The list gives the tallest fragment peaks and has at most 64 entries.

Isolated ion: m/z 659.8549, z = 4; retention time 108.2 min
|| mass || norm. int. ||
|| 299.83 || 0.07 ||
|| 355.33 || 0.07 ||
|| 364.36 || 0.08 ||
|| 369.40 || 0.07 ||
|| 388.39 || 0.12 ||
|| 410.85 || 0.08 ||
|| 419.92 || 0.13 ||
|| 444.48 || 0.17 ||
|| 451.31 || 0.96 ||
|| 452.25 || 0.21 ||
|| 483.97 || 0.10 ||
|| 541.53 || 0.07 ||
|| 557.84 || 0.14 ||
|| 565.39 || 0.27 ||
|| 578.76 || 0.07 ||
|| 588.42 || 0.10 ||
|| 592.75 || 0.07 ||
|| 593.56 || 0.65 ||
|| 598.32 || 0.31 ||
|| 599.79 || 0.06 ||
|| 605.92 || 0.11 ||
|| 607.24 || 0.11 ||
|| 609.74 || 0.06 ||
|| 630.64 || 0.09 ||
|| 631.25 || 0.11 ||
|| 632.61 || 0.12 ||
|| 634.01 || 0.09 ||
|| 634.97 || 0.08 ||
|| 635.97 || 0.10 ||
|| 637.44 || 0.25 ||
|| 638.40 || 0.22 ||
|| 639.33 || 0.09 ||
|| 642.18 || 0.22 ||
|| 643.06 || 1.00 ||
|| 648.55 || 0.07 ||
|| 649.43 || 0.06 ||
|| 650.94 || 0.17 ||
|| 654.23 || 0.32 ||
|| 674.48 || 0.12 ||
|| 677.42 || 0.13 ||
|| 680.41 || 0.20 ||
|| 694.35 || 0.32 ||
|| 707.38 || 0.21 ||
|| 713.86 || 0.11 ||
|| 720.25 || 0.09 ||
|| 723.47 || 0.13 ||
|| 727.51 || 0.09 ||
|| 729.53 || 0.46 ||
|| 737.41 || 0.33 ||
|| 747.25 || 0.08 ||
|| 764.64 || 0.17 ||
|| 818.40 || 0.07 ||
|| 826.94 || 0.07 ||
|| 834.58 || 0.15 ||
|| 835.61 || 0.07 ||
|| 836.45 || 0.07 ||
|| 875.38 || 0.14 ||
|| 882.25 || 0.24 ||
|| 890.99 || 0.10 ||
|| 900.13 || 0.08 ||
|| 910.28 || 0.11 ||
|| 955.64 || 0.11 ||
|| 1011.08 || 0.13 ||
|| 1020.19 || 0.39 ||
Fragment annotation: 299.83 y2 2+, 364.36 y3 2+, 451.31 y1, 452.25 y1 13C, 598.32 y2, 599.79 y7 2+, 605.92 b8 2+, 713.86 y9 2+, 727.51 y3, 737.41 b4, 826.94 y11-H2O 2+, 834.58 b12 2+, 890.99 b13 2+ or y12-H2O 2+, 900.13 y12 2+, 955.64 b14 2+, 1011.08 b15-H2O 2+, 1020.19 b15 2+
Likeliest peptide: [TMTpro]-GYLVTQDELDQTLEEFK[TMTpro]
Match confidence: near certain
Runners-up: none
PTMs: a TMTpro tag on the N-terminus and a TMTpro tag on K17; Elemental formula: C106[13C]14H188N22[15N]4O39; Theoretical neutral mass: 2635.3878 Da; Mass error: +1.0 ppm; Explained intensity: 30%; Backbone bonds with an ion: 8 of 16; Source protein: DNA-directed RNA polymerases I, II, and III subunit RPABC1 (POLR2E, P19388); Position in protein: 25-41; Organism: Homo sapiens; Observed mass: 2635.390 Da

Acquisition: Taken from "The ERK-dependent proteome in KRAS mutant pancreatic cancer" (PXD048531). The sample originates from Homo sapiens. Conditions of this sample: material: cultured cells; health: pancreatic ductal adenocarcinoma (KRAS mutant); extract: total peptides (global proteome); multiplexed conditions: SCH772984 1 uM vs vehicle (DMSO), 1 h and 24 h; fraction: 16. Protease: trypsin. Note that the data were acquired on Orbitrap Fusion Lumos with CID fragmentation. Fragment tolerance: 0.5 m/z.